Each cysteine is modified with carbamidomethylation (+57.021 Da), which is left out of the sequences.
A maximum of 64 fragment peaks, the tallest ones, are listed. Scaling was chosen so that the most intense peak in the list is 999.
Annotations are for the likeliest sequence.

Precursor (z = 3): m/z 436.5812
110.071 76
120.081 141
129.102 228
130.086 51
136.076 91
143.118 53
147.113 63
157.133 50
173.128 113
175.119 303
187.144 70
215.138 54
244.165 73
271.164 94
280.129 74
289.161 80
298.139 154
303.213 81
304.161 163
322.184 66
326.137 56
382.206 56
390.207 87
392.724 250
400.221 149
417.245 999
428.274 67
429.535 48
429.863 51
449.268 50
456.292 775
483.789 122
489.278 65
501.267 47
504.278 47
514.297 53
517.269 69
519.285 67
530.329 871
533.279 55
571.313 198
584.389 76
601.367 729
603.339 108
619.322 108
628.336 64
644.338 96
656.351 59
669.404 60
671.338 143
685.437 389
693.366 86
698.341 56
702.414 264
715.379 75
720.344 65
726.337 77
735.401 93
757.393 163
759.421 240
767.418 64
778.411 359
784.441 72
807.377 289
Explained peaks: y1 +R at 175.12, y2 +E at 304.16, y3 +L at 417.25, y4 +I at 530.33, y5 +A at 601.37, y6 +T at 702.41, b2++ +KK at 129.10, b7 at 778.41, y3-NH3 at 400.22, y9-H2O++ at 517.27, immonium F at 120.08
Potential peptides: {"KKDFSTAILER": "very high"}
Calculated mass: 1306.7245 Da
Precursor mass error: -2.1 ppm
Share of listed intensity explained: 43%
Bond coverage: 7 of 10
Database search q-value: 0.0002
From protein: Cell division cycle protein 48 (PPAR00522_LOCUS7391, A0A6U0V8L6)
Location: 12-22
Order not fixed by the main ion series: D3-S5

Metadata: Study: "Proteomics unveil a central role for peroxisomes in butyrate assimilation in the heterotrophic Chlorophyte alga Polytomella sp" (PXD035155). Source species: Polytomella sp. SAG 198.80. Sample details: strain: SAG 198.80; material: cells; medium: HBP medium with butyrate (1 gC/L); time: exponential growth phase. Proteolytic enzyme: trypsin. Analysis was carried out on Q Exactive HF.